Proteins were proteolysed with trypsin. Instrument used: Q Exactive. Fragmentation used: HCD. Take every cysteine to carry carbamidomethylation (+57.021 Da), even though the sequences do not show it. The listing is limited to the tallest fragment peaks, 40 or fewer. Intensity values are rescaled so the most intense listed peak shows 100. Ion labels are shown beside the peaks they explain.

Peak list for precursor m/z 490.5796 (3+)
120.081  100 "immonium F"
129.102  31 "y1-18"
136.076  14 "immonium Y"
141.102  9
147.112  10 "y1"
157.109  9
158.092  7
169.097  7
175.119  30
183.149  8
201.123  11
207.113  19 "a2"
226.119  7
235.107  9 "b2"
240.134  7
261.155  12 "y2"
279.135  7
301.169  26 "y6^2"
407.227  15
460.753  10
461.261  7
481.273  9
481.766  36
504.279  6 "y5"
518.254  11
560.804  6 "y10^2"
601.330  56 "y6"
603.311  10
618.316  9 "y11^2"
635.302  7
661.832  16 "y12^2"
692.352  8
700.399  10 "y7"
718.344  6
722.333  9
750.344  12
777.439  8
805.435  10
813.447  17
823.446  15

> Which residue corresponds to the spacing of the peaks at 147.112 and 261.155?
Between the peaks lies a gap of 114.043, matching asparagine (N), for which the residue mass is 114.043.

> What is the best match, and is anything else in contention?
  FSDYEKVPGSVNK, probability 0.99

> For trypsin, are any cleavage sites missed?
No cut occurred after K6, so the count is 1.

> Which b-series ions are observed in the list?
b2.

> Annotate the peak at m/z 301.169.
m/z: 301.169 | Ion: y6^2 | Description: the last 6 residues (PGSVNK), charge 2+

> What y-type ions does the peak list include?
y1, y2, y5, y6, y7, y10, y11 and y12.